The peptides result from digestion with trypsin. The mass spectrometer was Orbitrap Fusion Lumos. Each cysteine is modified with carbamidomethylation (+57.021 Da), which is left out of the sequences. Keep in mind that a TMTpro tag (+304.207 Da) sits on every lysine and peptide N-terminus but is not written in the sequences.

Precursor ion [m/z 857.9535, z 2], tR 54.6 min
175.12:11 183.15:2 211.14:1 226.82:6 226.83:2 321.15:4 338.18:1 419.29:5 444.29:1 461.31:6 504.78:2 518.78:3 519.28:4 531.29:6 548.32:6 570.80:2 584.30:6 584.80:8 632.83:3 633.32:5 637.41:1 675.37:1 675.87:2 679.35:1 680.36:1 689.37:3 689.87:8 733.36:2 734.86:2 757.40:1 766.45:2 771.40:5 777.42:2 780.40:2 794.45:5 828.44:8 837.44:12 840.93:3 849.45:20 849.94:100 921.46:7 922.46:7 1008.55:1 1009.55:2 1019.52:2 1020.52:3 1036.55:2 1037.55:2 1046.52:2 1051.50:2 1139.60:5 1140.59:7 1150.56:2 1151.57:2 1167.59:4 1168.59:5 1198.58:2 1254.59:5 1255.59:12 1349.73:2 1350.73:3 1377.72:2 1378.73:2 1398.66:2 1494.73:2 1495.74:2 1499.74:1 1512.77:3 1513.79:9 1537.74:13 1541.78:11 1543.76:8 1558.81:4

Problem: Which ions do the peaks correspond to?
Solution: y1 +R 175.12; y2 +Y 338.18; y4 +PL 548.32; y5 +M 679.35; y8 +GGQ 921.46; y11 +GFE 1254.59; b1 +R 461.31; b4 +GFE 794.45; b7 +GGQ 1036.55; b7^2 518.78; b8 +M 1167.59; b8^2 584.30; b9^2 +P 632.83; b10 +L 1377.72; b10^2 689.37; y2-NH3 321.15; y4-NH3 531.29; b4-NH3 777.42; b7-NH3 1019.52; b8-NH3 1150.56; b10-H2O^2 680.36; a3 637.41; a4 766.45; a7 1008.55; a8 1139.60; a10 1349.73; p-NH3^2 849.45; y8 iso1 922.46; a7 iso1 1009.55; b7-NH3 iso1 1020.52; b7 iso1 1037.55; b8-NH3 iso1 1151.57; b8 iso1 1168.59; a10 iso1 1350.73; b10 iso1 1378.73

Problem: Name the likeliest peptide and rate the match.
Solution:
- RGFEGGQMPLYR (prob. 0.99)

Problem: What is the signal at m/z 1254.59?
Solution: That's y11 at m/z 1254.59, in other words the last 11 residues (GFEGGQMPLYR), charge 1+.